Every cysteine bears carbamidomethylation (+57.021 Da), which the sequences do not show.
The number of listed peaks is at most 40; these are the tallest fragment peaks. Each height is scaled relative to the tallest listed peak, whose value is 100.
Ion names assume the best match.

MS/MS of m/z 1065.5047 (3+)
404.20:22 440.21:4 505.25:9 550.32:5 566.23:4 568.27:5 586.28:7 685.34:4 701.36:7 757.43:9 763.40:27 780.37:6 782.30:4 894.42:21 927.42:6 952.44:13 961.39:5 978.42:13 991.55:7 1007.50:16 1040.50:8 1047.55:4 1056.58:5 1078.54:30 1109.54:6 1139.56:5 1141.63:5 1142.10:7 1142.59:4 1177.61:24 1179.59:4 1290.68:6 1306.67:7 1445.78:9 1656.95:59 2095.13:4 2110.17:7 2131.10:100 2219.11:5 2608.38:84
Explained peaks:
ion	m/z
y3 +PCK	404.20
y4 +T	505.25
y6 +FQ	780.37
y7 +N	894.42
y8 +L	1007.50
y9 +A	1078.54
y10 +V	1177.61
y11 +I	1290.68
b7	782.30
b9 +PV	978.42
y12-NH3++	701.36
b9-NH3	961.39
Candidate: TDSSNYNPVPLWNAGCQIVALNFQTPCK
Est. probability: 0.90
PTMs: only the fixed ones
Share of listed intensity explained: 28%
Cleavages seen: 10 of 27
Source protein: Phosphoinositide phospholipase C (plcd1a, A0A0R4IGD7)
Protein's organism: Danio rerio
Precursor neutral mass: 3193.492 Da
Order taken from the database: T1-N7, P8-V9, P10-Q17, F23-Q24, P26-K28

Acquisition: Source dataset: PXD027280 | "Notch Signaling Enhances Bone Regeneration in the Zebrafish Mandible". The sample is from Danio rerio. Experimental condition: material: regenerating mandible tissue. Proteolysis was carried out with trypsin. Data were collected on Q Exactive HF. These are deconvoluted peaks, so an ion of higher charge, the precursor included, can appear at its 1+ m/z.